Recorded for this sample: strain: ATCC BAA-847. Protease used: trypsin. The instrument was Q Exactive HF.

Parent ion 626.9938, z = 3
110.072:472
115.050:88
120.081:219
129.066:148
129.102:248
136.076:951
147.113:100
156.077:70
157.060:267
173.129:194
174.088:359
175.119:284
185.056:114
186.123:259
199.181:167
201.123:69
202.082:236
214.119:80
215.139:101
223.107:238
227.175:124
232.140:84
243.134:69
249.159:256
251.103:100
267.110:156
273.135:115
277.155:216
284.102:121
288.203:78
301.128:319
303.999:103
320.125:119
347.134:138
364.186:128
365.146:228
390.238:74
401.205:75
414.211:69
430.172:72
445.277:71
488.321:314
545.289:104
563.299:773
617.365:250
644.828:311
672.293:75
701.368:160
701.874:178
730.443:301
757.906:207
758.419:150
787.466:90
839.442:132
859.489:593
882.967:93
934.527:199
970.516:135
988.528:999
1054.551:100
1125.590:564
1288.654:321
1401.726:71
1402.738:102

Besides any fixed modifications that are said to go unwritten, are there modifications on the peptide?
None.

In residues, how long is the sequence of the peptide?
It contains 15 residues.

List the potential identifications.
#1 NSYLLYHEELESLIR [0.99]

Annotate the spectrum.
110.072 → imm(H)
136.076 → imm(Y)
173.129 → internal-SL-CO
174.088 → a2
175.119 → y1
185.056 → b2-NH3
199.181 → internal-LL-CO
201.123 → internal-SL
202.082 → b2
215.139 → internal-EL-CO
223.107 → internal-SY-CO
227.175 → internal-LL
243.134 → internal-EL
249.159 → internal-YL-CO
251.103 → internal-SY
267.110 → internal-HE
273.135 → internal-YH-CO
277.155 → internal-YL
288.203 → y2
301.128 → internal-YH
347.134 → b3-H2O
364.186 → internal-SYL
365.146 → b3
390.238 → internal-YLL
414.211 → internal-LYH
430.172 → internal-YHE
488.321 → y4
563.299 → y9(2+)
617.365 → y5
644.828 → y10(2+)
701.368 → y11(2+)
701.874 → y11(2+)+i
730.443 → y6
757.906 → y12(2+)
839.442 → y13(2+)
859.489 → y7
882.967 → y14(2+)
970.516 → y8-H2O
988.528 → y8
1125.590 → y9
1288.654 → y10
1401.726 → y11
1402.738 → y11+i

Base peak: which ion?
m/z 988.528 is y8: the last 8 residues (EELESLIR), charge 1+.

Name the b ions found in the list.
b2 and b3.

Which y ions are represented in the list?
y1, y2, y4, y5, y6, y7, y8, y9, y10, y11, y12, y13 and y14.

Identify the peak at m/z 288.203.
m/z 288.203 represents y2, namely the last 2 residues (IR), charge 1+.